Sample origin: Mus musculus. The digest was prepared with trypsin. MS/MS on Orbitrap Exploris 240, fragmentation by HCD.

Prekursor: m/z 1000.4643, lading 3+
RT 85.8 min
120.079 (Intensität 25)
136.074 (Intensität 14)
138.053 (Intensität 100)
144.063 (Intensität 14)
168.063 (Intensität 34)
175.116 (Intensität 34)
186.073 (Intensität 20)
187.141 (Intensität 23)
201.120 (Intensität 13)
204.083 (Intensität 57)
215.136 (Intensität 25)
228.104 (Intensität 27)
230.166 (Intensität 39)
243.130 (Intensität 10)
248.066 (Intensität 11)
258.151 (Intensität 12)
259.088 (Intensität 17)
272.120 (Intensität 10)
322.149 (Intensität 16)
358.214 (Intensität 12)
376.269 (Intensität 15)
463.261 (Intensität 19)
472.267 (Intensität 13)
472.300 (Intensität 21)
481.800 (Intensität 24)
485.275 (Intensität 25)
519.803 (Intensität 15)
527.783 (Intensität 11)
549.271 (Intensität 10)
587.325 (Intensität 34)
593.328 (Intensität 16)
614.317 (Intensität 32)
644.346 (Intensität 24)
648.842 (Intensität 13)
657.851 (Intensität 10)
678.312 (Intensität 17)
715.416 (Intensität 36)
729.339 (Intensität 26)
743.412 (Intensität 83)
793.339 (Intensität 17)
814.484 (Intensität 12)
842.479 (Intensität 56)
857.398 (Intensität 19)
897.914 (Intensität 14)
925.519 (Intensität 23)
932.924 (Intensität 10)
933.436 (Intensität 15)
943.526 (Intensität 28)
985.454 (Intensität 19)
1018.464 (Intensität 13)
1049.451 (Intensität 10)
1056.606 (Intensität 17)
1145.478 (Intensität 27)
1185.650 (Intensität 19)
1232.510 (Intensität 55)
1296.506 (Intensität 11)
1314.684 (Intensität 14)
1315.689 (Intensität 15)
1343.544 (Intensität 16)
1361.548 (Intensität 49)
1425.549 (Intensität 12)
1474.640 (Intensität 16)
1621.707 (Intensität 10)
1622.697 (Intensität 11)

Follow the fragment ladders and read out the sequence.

Converting the precursor at m/z 1000.4643 (3+) to neutral mass gives 2998.371 Da.

y ions read from the C-terminal end; the starting point is water plus a proton (19.018):
y1 175.116: +156.098 = R
y2 322.149: +147.033 = M(+15.99)
y4 549.271: +227.122 = a gap, perhaps A + R, or L/I + N, or Q + V
y5 678.312: +129.041 = E
y6 793.339: +115.027 = D
y8 1049.451: +256.112 = maybe Q + Q
y10 1296.506: +247.055 = a gap, perhaps C(+57.02) + S
y11 1425.549: +129.043 = E
Delta (MH+ - last y): 1573.83 = a gap, left open

b-ion series, N-terminus onward, starting at 1.007 (a proton):
b2 472.300: +471.293 = a gap, perhaps K(+229.16) + N
b3 587.325: +115.025 = D
b4 644.346: +57.021 = G
b5 743.412: +99.066 = V
b6 842.479: +99.067 = V
b7 943.526: +101.047 = T
b8 1056.606: +113.080 = L/I
b9 1185.650: +129.044 = E
b10 1314.684: +129.034 = E

Given the precursor mass, the b ion at 1314.684 and the y ion at 1425.549 break bonds that are 260.15 apart: a gap, perhaps F + L/I

Reading, N- to C-terminus: <gap 471.293>DGVVTLEE<gap 260.15>E<gap 247.055><gap 256.112>DE<gap 227.122>M[+15.9949]R (unresolved stretches are given as masses). I and L are not distinguished.

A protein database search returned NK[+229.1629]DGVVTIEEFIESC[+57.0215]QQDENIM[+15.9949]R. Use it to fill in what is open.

NK[+229.1629] accounts for the 471.293 gap (calc. 471.301).
FI accounts for the 260.15 gap (calc. 260.152).
SC[+57.0215] accounts for the 247.055 gap (calc. 247.063).
QQ accounts for the 256.112 gap (calc. 256.117).
NI accounts for the 227.122 gap (calc. 227.127).
Peptide mass: 2998.421 Da (calculated).

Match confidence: confident, 99%
Interpreted peaks: 743.41 b5; 842.48 b6; 1232.51 y10-CH4SO; 1361.55 y11-CH4SO; 230.17 cleaved tag; 715.42 a5; 587.33 b3; 175.12 y1; 614.32 y5-CH4SO; 943.53 b7; 1145.48 y9-CH4SO; 729.34 y6-CH4SO; 485.28 y4-CH4SO; 120.08 F immonium; 644.35 b4; 925.52 b7-H2O; 472.30 b2; 985.45 y8-CH4SO; 1185.65 b9; 463.26 b7-H2O++; 857.40 y7-CH4SO; 793.34 y6; 678.31 y5; 1056.61 b8; 1474.64 y12-CH4SO; 322.15 y2; 593.33 b9++; 519.80 b8-H2O++; 1315.69 b10 M+1; 1314.68 b10; 648.84 b10-H2O++; 472.27 b7++; 1425.55 y11; 814.48 a6; 258.15 y2-CH4SO; 1622.70 y13-CH4SO M+1; 1296.51 y10; 549.27 y4; 1049.45 y8; 657.85 b10++; 1621.71 y13-CH4SO; 272.12 internal DGV